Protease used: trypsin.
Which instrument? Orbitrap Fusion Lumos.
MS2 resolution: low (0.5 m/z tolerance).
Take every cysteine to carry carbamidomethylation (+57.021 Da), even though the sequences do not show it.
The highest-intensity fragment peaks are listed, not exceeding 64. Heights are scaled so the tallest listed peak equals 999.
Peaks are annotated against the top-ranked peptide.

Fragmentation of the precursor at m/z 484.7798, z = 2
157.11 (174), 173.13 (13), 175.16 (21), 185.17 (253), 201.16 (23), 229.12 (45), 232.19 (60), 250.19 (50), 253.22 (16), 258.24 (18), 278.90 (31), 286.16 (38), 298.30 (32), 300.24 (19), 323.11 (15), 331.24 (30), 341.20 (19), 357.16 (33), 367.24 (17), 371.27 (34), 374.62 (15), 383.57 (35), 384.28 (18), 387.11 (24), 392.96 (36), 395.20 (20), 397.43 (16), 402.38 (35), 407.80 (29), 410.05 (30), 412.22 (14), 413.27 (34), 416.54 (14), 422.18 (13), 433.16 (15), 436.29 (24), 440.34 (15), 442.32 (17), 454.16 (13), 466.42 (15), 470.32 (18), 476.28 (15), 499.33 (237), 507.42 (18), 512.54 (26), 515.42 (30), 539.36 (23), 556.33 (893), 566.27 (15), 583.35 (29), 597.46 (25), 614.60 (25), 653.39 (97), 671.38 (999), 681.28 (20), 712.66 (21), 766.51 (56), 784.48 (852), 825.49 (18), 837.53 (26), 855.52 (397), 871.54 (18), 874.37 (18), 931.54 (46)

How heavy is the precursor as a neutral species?
Result 967.545 Da; calc: (m/z − 1.00728) × 2.

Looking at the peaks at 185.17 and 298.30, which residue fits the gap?
The interval measures 113.13 and matches leucine or isoleucine (L/I), residue mass 113.08.

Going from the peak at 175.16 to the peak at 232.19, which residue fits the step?
Here the gap is 57.03, a match for glycine (G) with its residue mass of 57.02.

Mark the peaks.
y1-H2O or a2 (157.11) | y1 (175.16) | b2 (185.17) | y2 (232.19) | y5^2 (250.19) | y6^2 (278.90) | b3 (298.30) | y3 (331.24) | y4 (402.38) | b4 (413.27) | y5 (499.33) | y6 (556.33) | y7-H2O (653.39) | y7 (671.38) | y8 (784.48) | y9-H2O (837.53) | y9 (855.52)

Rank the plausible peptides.
LALDGPAVGR
Probability: 0.99

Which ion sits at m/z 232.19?
The signal at m/z 232.19 corresponds to y2, namely the last 2 residues (GR), charge 1+.